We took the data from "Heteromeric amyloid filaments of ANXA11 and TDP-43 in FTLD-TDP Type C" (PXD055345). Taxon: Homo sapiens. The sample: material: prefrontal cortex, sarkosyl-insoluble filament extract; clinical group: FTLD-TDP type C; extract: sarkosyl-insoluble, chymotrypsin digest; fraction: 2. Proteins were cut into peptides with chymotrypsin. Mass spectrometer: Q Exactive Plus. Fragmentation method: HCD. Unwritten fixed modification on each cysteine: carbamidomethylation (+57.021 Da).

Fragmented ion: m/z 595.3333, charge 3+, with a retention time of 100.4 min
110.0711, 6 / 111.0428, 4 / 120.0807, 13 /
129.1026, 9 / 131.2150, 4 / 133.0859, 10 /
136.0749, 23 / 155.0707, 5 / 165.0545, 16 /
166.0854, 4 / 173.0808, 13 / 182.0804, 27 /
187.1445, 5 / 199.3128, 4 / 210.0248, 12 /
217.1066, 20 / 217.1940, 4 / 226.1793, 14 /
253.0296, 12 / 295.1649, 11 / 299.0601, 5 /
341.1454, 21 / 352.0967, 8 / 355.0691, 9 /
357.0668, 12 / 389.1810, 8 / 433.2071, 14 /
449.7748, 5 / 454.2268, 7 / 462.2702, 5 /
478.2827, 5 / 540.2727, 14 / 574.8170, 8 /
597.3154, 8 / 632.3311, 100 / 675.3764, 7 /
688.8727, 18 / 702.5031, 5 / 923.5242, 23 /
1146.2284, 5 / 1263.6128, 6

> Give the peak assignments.
- 182.0804: y1 +Y
- 295.1649: y2 +I
- 478.2827: b4
- 923.5242: b8
- 574.8170: b10++ +PQ
- 632.3311: b11++ +D
- 688.8727: b12++ +I
- 341.1454: PQD internal
- 454.2268: PQDI internal
- 110.0711: immonium H
- 120.0807: immonium F
- 136.0749: immonium Y

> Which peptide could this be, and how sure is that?
AIHRLGFQPQDIIIY, probability 0.99

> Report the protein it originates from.
Phosphatidylserine lipase ABHD16A (ABHD16A, O95870), residues 338 to 352.

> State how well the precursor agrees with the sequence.
Error 0.0 ppm vs. calculated m/z 595.3333.

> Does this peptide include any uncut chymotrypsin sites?
The peptide has 2, after L5 and F7.